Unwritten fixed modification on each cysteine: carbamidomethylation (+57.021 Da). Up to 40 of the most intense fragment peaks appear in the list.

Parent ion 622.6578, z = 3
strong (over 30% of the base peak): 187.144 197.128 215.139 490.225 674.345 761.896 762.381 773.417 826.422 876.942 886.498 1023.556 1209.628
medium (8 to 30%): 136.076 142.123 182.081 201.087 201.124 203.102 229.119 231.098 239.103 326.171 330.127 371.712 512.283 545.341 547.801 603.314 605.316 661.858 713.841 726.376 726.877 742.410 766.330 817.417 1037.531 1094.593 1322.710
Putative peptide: LTEAEIDAHLVALAERD (0.99)
PTMs: none
Calculated monoisotopic mass: 1864.9531 Da
Mass error: -0.8 ppm
Intensity explained: 78%
Backbone bonds with an ion: 13 of 16
Taxon: Homo sapiens
Identified fragments:
ion	m/z
y4	490.225
y5	603.314
y6	674.345
y7	773.417
y8	886.498
y9	1023.556
y9^2	512.283
y10	1094.593
y10^2	547.801
y11	1209.628
y11^2	605.316
y12	1322.710
y12^2	661.858
y13^2	726.376
y14^2	761.896
y15^2	826.422
y16^2	876.942
b2	215.139
y15-H2O^2	817.417
b2-H2O	197.128
b3-H2O	326.171
a2	187.144
int(EA)	201.087
int(ID-CO)	201.124
int(TE-CO)	203.102
int(ID)	229.119
int(TE)	231.098
int(EAE)	330.127
y13^2 M+1	726.877

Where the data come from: Source organism: Homo sapiens. Conditions of this sample: run type: fraction series; strain: Hep3B; material: cells; health: hepatocellular carcinoma; method: Q Exactive, data-dependent LC-MS/MS; fraction: fraction 3. MS/MS fragmentation: HCD.